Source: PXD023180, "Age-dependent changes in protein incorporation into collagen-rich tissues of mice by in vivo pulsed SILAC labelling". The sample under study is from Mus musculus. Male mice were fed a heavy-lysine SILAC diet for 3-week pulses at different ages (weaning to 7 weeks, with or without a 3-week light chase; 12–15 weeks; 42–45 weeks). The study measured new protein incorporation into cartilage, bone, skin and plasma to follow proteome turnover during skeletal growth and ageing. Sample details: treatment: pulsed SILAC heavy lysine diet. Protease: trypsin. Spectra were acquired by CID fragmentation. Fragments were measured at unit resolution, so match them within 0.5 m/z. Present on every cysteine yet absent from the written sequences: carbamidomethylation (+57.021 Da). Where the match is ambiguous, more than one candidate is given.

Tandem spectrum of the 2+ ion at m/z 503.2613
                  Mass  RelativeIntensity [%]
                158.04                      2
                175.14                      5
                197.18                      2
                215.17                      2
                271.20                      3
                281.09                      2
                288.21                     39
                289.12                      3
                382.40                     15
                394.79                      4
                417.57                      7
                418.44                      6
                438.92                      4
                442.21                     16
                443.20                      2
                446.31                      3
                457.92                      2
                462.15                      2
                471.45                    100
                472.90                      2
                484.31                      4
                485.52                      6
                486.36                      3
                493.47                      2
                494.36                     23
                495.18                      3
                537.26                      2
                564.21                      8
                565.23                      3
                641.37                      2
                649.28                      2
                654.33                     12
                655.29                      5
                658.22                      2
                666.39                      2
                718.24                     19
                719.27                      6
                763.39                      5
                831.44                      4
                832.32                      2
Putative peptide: GRLDM[Oxidation]ELR - very high
Mods: oxidation on M5
Calculated mass: 1004.5073 Da
Share of listed intensity explained: 38%
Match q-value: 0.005
Species: Mus musculus
Order not shown by the fragments: G1-D4, M5-E6
Peak identities: 175.14 is y1, 288.21 is y2, 564.21 is y4, 442.21 is b4, 718.24 is b6, 831.44 is b7, 271.20 is y2-NH3, 494.36 is precursor-H2O²⁺, 443.20 is b4 iso1, 565.23 is y4 iso1, 719.27 is b6 iso1, 832.32 is b7 iso1